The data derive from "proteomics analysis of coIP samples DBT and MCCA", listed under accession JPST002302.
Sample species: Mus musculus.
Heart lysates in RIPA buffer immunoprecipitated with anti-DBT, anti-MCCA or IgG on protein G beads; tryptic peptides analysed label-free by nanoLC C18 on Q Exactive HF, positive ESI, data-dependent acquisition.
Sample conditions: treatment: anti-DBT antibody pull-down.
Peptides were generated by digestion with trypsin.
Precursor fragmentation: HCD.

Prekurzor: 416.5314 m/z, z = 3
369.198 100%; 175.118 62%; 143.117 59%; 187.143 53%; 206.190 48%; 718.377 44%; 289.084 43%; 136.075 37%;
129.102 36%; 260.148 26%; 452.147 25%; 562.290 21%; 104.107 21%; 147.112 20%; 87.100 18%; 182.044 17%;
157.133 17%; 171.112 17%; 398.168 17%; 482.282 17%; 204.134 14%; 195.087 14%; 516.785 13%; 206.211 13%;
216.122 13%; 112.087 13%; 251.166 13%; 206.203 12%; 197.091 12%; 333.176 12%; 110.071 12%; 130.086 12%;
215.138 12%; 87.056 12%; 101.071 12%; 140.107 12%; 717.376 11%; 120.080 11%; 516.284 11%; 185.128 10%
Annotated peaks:
y1 +R	175.118
y3 +GH	369.198
y4 +I	482.282
b2 +(ac)-DM	289.084
b3 +Y	452.147
immonium N	87.056
immonium H	110.071
immonium R-NH3	112.087
immonium Y	136.075
Peptide matches:
1. (ac)-DMYVNTIGHR (prob. 80%)